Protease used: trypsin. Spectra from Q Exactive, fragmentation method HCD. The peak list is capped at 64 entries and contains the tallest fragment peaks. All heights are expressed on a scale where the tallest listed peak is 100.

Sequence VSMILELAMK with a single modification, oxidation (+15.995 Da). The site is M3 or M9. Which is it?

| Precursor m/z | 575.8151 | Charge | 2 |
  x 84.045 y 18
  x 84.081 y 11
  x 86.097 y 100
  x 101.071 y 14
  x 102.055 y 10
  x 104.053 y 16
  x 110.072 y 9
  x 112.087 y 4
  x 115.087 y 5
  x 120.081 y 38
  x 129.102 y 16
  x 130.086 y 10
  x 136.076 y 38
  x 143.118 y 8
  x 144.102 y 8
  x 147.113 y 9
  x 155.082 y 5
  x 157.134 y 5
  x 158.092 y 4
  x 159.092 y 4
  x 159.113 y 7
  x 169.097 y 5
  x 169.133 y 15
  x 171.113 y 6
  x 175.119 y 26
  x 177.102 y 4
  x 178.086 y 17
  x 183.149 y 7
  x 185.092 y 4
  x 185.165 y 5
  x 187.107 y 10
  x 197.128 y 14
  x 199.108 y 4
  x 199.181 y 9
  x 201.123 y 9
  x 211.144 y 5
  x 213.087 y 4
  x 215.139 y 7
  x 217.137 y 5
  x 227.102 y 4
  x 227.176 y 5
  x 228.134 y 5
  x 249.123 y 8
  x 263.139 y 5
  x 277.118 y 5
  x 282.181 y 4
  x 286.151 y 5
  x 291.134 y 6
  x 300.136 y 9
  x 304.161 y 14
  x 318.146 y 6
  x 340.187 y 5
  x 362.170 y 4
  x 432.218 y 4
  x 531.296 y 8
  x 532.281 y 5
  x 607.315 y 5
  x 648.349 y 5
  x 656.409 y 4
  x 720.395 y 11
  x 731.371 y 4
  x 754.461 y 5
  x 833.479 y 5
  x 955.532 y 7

The modification is located at M9, i.e. VSMILELAM[Oxidation]K. There is a fit between y5^2+ at 304.161, b3 at 318.146 and y6 at 720.395 and M9, and none between y5^2+ at 304.161, b3 at 318.146 and y6 at 720.395 and M3.

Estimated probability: 99%
Assignments: 86.097 immonium L/I; 84.045 immonium E-H2O; 104.053 immonium M; 129.102 y1-H2O; 304.161 y5^2+; 720.395 y6; 84.081 immonium K-NH3; 102.055 immonium E; 130.086 y1-NH3; 187.107 b2; 300.136 b3-H2O; 147.113 y1; 159.113 a2; 318.146 b3; 833.479 y7; 607.315 y5; 277.118 y2-NH3; 169.097 b2-H2O